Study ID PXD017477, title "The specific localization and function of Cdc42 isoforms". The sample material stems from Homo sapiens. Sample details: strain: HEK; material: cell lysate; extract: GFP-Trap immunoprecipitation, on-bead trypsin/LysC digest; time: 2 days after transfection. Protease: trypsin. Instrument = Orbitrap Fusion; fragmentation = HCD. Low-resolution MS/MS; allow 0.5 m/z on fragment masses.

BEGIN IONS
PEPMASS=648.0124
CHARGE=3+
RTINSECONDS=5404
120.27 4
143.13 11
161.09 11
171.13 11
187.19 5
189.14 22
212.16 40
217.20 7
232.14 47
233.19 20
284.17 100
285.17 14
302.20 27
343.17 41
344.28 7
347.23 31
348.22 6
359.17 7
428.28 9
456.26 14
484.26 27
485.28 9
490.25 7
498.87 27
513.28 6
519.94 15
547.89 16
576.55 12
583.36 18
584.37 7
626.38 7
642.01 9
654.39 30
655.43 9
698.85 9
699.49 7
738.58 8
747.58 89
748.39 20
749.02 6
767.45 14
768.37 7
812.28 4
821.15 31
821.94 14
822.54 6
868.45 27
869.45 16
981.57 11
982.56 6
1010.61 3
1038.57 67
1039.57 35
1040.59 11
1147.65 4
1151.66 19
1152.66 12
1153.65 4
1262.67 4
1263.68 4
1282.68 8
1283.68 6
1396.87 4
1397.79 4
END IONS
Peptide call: unidentified